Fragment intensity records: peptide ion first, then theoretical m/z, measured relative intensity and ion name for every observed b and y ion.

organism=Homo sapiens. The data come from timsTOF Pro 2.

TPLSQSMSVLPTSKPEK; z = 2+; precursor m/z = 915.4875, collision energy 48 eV
373.208;57 [y3]
399.224;46 [b4]
501.303;62 [y4]
527.282;89 [b5]
588.335;60 [y5]
614.314;90 [b6]
745.355;76 [b7]
786.436;79 [y7]
832.387;100 [b8]
899.520;61 [y8]
931.455;61 [b9]
998.588;71 [y9]
1044.539;43 [b10]
1085.620;73 [y10]
1216.661;35 [y11]
1303.693;60 [y12]

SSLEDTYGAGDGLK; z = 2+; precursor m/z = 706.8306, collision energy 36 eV
288.155;79 [b3]
317.218;35 [y3]
489.267;66 [y5]
560.304;100 [y6]
617.325;73 [y7]
633.273;70 [b6]
780.389;62 [y8]
881.436;60 [y9]
996.463;63 [y10]
1125.506;90 [y11]
1266.548;79 [b13]

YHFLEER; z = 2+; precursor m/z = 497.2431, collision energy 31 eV
301.130;45 [b2]
304.162;65 [y2]
433.204;90 [y3]
448.198;90 [b3]
546.288;56 [y4]
693.357;100 [y5]
830.416;58 [y6]

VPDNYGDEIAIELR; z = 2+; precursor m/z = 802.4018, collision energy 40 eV
312.155;100 [b3]
417.246;98 [y3]
530.330;97 [y4]
761.310;90 [b7]
843.493;95 [y7]
1003.437;54 [b9]
1015.542;24 [y9]
1178.605;8 [y10]
1187.558;37 [b11]

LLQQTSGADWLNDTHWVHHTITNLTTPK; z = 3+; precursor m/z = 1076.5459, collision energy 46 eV
244.166;57 [y2]
483.293;79 [b4]
671.372;27 [b6]
799.431;75 [b8]
893.473;39 [y15(2+)]
914.458;58 [b9]
988.567;100 [y9]
1157.590;54 [y19(2+)]
1250.622;98 [y21(2+)]
1279.133;72 [y22(2+)]
1322.649;50 [y23(2+)]
1492.736;44 [b26(2+)]

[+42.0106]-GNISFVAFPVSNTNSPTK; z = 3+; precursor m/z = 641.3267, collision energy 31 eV
660.335;88 [b6]
854.949;100 [y16(2+)]
911.970;77 [y17(2+)]
975.493;68 [b9]
1262.638;69 [y12]